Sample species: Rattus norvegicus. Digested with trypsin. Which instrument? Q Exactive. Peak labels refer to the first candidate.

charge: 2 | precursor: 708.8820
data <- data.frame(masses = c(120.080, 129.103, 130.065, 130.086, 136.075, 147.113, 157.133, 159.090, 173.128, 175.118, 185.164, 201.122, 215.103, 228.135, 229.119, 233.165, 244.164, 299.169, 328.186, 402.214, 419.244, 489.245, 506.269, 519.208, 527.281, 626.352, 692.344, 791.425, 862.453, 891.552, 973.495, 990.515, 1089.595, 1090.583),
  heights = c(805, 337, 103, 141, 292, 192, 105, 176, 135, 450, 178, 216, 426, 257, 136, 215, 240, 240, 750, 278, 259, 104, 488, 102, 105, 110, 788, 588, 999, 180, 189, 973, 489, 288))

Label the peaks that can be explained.
imm F (120.080) | imm W (159.090) | y1 (175.118) | int DI-CO (201.122) | b2 (215.103) | int VQ (228.135) | int DI (229.119) | int VQA (299.169) | b3 (328.186) | y3-NH3 (402.214) | y3 (419.244) | y4-NH3 (489.245) | y4 (506.269) | b6 (626.352) | y5 (692.344) | y6 (791.425) | y7 (862.453) | y8-NH3 (973.495) | y8 (990.515) | y9 (1089.595)

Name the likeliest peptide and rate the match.
VDIVQAVWSPFR
Match probability: 99%
Next best: nothing close

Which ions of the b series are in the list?
b2, b3 and b6.

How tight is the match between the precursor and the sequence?
The error is -4.7 ppm, given a calculated m/z of 708.8853.